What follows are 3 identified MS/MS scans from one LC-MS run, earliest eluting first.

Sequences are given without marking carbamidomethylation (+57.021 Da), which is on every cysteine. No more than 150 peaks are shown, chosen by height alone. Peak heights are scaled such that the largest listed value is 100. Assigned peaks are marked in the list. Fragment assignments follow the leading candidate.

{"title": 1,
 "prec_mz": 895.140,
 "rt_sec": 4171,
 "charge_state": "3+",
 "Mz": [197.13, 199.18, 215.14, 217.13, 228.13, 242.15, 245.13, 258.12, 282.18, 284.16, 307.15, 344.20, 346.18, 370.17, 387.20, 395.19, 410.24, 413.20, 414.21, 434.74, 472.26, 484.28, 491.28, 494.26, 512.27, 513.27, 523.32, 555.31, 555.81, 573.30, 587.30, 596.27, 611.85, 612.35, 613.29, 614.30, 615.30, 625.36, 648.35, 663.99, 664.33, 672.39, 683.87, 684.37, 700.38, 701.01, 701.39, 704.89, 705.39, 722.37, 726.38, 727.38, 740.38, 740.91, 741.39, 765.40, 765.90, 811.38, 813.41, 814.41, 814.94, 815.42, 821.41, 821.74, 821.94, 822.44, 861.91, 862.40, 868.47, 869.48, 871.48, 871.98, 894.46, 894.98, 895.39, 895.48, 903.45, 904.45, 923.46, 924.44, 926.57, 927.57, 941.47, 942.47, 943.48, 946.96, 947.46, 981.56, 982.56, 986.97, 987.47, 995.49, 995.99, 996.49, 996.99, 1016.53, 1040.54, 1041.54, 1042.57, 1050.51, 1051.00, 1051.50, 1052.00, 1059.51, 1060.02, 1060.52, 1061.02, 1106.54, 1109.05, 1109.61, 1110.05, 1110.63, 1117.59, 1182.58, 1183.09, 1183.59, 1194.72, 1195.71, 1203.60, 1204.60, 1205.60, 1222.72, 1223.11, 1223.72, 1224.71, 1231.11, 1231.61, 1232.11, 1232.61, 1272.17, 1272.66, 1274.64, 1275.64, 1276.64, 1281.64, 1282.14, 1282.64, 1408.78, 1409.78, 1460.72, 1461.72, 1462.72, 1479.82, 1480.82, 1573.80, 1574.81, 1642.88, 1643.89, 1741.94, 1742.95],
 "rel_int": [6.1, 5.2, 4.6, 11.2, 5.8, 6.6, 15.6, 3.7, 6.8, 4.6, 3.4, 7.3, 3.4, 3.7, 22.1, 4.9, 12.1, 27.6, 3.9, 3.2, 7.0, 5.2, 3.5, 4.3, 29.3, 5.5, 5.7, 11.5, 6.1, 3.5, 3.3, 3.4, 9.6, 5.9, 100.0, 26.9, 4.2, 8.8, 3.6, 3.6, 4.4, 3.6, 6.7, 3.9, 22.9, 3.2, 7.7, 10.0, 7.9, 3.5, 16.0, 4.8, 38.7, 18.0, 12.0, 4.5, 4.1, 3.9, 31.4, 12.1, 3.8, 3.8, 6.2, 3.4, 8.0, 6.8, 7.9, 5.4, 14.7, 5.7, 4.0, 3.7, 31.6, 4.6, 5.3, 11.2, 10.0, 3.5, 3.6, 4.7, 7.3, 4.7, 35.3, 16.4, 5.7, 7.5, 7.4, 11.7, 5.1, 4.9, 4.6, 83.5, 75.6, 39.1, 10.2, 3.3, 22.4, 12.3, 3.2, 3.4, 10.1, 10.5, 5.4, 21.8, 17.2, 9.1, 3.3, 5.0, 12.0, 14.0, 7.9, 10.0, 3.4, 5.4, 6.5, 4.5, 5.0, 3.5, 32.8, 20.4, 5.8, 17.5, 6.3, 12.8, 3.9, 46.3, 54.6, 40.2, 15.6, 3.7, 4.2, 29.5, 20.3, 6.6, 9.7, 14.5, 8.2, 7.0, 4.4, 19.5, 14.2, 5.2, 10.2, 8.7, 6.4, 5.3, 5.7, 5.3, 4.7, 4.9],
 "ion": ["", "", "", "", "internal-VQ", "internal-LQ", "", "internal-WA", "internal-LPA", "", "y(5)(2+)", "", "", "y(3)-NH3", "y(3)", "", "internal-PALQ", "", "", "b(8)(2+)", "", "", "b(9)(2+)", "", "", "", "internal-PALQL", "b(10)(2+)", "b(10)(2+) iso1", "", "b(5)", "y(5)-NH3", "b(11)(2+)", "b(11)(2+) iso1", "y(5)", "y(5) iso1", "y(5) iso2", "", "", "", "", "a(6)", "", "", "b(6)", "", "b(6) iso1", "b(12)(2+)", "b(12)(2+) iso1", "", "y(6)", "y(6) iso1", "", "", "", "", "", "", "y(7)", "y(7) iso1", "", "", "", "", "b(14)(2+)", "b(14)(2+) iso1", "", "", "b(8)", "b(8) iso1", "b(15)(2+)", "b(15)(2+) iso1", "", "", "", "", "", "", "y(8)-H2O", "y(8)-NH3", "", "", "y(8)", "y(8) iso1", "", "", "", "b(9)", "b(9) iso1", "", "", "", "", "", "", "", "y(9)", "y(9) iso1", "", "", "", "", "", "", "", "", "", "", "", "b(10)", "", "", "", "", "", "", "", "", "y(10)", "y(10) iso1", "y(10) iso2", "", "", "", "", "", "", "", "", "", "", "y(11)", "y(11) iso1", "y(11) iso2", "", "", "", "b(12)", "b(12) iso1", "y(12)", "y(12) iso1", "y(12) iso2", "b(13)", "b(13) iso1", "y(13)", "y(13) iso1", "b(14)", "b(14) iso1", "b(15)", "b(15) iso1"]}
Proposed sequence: MREGLLPALQLWAYVQSIPEPDR picked at isotope +1 [secure]
Elemental formula: C122H192N32O34S

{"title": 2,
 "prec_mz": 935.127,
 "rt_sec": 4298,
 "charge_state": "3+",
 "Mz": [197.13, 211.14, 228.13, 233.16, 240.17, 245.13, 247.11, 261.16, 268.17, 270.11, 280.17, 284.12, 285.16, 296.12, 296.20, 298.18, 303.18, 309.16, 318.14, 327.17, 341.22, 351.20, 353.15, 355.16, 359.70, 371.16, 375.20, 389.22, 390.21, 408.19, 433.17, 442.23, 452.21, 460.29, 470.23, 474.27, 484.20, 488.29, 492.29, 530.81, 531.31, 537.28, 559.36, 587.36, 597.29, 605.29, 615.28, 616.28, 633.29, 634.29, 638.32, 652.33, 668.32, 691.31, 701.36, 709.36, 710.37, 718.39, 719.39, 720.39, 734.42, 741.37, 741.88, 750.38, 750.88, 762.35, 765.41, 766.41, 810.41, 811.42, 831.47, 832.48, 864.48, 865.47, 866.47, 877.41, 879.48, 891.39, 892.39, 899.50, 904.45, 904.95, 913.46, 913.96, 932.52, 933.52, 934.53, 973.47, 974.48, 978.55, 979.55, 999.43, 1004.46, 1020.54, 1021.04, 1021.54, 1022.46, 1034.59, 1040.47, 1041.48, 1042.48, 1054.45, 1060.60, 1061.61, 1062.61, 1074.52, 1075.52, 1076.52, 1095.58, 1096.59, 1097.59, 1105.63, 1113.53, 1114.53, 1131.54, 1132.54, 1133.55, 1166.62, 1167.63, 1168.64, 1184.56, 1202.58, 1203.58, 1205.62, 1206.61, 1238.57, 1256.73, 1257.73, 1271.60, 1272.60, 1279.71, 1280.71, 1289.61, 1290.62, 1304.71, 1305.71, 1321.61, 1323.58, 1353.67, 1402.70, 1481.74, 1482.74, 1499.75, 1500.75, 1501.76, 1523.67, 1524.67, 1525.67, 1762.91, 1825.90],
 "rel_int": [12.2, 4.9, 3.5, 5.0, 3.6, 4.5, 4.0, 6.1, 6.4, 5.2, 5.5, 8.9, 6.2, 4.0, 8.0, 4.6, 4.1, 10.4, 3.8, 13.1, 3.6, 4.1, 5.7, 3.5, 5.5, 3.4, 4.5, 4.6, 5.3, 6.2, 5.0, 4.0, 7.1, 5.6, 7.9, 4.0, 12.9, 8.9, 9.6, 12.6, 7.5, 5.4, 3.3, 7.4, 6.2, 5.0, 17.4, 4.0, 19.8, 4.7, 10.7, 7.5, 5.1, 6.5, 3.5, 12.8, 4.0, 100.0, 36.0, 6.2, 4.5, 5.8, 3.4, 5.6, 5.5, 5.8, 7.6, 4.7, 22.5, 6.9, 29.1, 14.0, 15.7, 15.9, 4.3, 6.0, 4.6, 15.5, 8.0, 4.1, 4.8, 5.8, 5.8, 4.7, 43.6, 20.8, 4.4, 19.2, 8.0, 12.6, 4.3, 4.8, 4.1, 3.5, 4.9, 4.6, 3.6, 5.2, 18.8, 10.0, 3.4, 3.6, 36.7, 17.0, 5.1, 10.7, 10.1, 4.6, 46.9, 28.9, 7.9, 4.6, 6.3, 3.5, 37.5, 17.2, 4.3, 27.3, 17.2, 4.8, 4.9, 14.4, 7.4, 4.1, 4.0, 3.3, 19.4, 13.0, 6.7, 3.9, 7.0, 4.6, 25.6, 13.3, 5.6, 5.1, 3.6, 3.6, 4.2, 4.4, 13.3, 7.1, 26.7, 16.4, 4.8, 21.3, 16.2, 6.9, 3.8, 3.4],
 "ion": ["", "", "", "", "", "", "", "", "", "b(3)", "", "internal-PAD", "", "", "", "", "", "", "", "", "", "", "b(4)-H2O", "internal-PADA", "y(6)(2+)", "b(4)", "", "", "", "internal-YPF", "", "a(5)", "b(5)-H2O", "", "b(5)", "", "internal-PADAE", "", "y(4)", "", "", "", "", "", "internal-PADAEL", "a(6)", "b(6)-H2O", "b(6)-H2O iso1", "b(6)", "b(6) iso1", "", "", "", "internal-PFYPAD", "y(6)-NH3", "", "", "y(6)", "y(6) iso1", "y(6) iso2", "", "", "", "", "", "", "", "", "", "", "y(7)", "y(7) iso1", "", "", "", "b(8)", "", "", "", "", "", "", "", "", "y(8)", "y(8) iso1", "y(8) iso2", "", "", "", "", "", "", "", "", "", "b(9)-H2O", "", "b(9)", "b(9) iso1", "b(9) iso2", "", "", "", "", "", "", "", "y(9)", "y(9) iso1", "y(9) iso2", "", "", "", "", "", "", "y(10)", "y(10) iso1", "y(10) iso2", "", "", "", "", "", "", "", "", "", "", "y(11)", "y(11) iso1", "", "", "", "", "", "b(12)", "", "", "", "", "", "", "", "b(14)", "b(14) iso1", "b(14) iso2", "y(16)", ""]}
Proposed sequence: GPDTVYPFYPADAELAYTLPEFGIR picked at isotope +1 [secure]
Elemental formula: C133H188N28O39

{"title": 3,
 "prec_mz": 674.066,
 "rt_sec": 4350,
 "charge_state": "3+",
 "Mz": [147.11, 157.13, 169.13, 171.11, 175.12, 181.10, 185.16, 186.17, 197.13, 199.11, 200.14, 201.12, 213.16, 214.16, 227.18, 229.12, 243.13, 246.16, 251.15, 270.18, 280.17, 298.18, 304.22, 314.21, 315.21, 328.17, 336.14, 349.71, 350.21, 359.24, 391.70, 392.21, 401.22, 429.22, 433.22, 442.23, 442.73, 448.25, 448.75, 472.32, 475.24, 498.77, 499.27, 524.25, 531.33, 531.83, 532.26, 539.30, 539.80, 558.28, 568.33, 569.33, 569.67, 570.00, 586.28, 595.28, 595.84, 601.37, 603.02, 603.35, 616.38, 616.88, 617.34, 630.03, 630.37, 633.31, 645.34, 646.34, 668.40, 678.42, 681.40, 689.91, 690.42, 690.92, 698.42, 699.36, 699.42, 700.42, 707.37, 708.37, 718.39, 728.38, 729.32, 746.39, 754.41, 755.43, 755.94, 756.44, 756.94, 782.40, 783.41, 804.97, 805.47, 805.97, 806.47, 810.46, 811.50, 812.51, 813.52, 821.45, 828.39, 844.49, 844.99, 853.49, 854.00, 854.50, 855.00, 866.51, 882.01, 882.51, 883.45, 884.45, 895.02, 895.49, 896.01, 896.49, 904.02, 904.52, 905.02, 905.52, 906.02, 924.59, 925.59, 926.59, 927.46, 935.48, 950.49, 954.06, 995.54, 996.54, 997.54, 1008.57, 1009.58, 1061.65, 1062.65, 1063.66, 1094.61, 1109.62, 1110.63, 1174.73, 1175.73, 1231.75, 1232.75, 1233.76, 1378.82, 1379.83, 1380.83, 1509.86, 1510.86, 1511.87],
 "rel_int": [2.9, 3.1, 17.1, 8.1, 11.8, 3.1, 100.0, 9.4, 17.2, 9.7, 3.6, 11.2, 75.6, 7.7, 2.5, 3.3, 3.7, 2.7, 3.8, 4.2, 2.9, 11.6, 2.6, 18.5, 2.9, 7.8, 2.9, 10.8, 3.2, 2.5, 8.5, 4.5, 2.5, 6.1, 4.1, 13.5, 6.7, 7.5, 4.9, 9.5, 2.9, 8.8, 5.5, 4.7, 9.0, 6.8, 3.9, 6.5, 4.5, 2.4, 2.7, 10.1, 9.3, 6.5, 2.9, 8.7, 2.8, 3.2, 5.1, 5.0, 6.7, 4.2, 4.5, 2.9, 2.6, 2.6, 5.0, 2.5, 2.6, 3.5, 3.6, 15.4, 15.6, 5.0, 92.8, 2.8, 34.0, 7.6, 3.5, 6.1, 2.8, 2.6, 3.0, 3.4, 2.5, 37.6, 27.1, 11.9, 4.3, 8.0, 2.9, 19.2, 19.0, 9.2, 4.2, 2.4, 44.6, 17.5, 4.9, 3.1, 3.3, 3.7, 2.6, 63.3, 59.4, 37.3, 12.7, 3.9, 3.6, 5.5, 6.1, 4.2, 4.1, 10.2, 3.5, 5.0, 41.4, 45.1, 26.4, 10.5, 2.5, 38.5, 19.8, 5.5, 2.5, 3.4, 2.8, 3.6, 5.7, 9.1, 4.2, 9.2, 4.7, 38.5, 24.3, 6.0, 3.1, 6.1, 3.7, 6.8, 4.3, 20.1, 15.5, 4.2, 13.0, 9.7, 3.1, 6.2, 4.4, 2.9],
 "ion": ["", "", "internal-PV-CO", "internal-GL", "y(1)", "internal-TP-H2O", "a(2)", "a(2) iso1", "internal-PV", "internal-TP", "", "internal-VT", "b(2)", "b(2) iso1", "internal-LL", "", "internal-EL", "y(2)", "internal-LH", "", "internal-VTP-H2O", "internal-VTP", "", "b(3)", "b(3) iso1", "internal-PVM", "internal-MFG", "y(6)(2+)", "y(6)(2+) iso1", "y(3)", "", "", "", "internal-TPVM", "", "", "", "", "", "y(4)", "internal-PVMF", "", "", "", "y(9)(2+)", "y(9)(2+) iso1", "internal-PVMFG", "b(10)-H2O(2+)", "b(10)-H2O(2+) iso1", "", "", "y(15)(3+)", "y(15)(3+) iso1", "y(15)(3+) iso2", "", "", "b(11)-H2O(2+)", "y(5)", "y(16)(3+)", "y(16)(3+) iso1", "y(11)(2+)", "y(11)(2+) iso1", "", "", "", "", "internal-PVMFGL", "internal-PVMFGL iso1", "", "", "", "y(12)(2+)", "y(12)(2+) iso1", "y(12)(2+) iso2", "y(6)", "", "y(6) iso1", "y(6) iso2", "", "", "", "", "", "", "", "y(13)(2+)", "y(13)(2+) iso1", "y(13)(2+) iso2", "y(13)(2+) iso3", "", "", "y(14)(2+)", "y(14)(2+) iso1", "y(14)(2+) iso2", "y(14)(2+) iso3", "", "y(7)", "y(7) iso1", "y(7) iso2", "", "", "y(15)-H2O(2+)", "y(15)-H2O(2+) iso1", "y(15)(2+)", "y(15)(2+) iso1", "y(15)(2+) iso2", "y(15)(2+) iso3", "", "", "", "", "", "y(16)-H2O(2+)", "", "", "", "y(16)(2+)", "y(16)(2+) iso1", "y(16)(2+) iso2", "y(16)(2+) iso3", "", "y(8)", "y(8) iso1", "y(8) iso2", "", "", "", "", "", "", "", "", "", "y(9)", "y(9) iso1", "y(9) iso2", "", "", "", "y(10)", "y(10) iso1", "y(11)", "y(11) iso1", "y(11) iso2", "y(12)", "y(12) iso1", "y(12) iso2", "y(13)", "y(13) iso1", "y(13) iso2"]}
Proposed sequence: LVTPVMFGLHLLPELLAR picked at isotope +1 [secure]
Elemental formula: C96H159N23O22S

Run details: Origin (species): Cupriavidus necator H16. Recorded for this sample: strain: H16 (DSM 428); genome: GCA_000009285.2; material: whole cells; setting: chemostat steady state; medium: minimal medium, ammonium limitation (fructose carbon source); dilution rate: 0.20 per hour. The digestion used trypsin. The instrument was Q Exactive HF, and the fragmentation method was HCD.